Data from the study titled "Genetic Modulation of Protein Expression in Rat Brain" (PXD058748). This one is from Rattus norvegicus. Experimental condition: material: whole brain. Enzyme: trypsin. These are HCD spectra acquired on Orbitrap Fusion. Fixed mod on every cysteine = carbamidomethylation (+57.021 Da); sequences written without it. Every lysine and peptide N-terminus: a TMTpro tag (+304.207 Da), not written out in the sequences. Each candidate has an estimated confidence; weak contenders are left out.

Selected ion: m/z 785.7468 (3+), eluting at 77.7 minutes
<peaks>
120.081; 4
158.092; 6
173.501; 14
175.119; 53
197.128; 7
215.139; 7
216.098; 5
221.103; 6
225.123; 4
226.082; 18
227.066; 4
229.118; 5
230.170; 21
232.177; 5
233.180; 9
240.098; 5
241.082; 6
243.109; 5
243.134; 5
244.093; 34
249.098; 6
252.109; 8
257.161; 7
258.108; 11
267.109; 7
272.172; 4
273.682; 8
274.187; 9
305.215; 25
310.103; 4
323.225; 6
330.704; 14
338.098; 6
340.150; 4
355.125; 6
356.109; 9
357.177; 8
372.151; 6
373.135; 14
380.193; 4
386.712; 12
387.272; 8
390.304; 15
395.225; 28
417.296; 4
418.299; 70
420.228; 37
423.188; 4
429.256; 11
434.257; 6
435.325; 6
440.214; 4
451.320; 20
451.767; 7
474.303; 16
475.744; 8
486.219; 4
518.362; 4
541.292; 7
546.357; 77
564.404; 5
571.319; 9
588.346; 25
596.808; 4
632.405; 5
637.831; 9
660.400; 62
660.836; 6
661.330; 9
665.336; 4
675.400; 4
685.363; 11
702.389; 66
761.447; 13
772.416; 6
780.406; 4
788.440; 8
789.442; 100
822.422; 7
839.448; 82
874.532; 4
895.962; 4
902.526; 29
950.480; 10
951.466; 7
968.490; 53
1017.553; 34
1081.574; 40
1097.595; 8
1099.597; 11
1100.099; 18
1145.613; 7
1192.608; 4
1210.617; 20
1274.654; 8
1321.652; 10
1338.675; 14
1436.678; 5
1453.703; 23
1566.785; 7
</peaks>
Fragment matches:
158.092 → y1-NH3
175.119 → y1
215.139 → int. EI-CO
216.098 → int. NE-CO
225.123 → int. EI-H2O
226.082 → int. NE-H2O
229.118 → int. ID
240.098 → int. QE-H2O
243.109 → int. QN
243.134 → int. EI
244.093 → int. NE
249.098 → int. EH-H2O
252.109 → int. HN
257.161 → y2-NH3
258.108 → int. QE
267.109 → int. EH
274.187 → y2
305.215 → intact tag
355.125 → int. DQE-H2O
357.177 → int. NEI
372.151 → int. QNE
373.135 → int. DQE
380.193 → int. LEH
387.272 → y3
390.304 → a1
418.299 → b1
420.228 → y7++
474.303 → y4
475.744 → y8-H2O++
486.219 → int. EIDQ
518.362 → a2
541.292 → y9++
546.357 → b2
571.319 → y5-NH3
588.346 → y5
596.808 → y10-H2O++
632.405 → a3
660.400 → b3
660.836 → y11-H2O++
661.330 → y11-NH3++
685.363 → y6-NH3
702.389 → y6
761.447 → a4
772.416 → b4-NH3
789.442 → b4
822.422 → y7-NH3
839.448 → y7
874.532 → a5
902.526 → b5
950.480 → y8-H2O
951.466 → y8-NH3
968.490 → y8
1017.553 → b6
1081.574 → y9
1145.613 → b7
1192.608 → y10-H2O
1210.617 → y10
1274.654 → b8
1321.652 → y11-NH3
1338.675 → y11
1436.678 → y12-NH3
1453.703 → y12
1566.785 → y13
Rank 1: LQNEIDQELEHNNSLVR
Match confidence: 0.99
Modifications: only the fixed ones
Bonds covered: 16 of 16
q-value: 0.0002
Source protein: PDZ domain-containing protein 8 (Pdzd8, D3ZXY2)
Organism: Rattus norvegicus